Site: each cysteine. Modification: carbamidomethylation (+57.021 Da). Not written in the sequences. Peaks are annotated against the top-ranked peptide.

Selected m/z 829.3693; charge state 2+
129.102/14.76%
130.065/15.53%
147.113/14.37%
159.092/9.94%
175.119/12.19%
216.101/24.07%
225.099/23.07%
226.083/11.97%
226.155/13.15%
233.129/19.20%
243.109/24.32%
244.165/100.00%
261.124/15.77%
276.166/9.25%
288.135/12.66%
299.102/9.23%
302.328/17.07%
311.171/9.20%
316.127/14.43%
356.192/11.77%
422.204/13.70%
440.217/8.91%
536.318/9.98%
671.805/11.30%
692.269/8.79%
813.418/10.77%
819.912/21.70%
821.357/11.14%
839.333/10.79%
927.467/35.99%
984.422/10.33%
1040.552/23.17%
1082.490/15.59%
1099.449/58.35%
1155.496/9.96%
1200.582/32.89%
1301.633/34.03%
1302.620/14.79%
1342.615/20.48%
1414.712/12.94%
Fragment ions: 147.113: y1; 244.165: y2; 1082.490: y8; 1342.615: y10; 671.805: y10++; 316.127: b2; 129.102: y1-H2O; 226.155: y2-H2O; 288.135: a2; 821.357: internal-PYFFEH; 159.092: imm(W)
Matches: {"WEPYFFEHYDPK": "90%"}
Precursor error: -0.5 ppm
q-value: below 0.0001
Protein match: Protein Translation Elongation Factor 1B subunitbeta (EF-1Bb)/1-gamma (QR46_0983, A0A132NY55)
Residues: 264-275
Taxon: Giardia duodenalis
Stretches of unproven order: W1-E2, P3-Y4, F5-D10
Probably mixed in: QNLTCINNYFLTR, 2+, precursor 828.91. Ions: 175.119: y1; 243.109: b2; 276.166: y2; 356.192: b3; 536.318: y4; 813.418: y6; 927.467: y7; 1040.552: y8; 1200.582: y9; 1301.633: y10; 1414.712: y11

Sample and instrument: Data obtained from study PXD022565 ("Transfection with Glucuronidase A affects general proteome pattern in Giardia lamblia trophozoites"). The sample is from Giardia duodenalis assemblage B. Conditions of this sample: strain: WBC6; material: trophozoites; genotype: wild type (untransfected); medium: modified TYI-S-33. The digestion used trypsin. Instrument used: Q Exactive HF. Fragmentation used: HCD.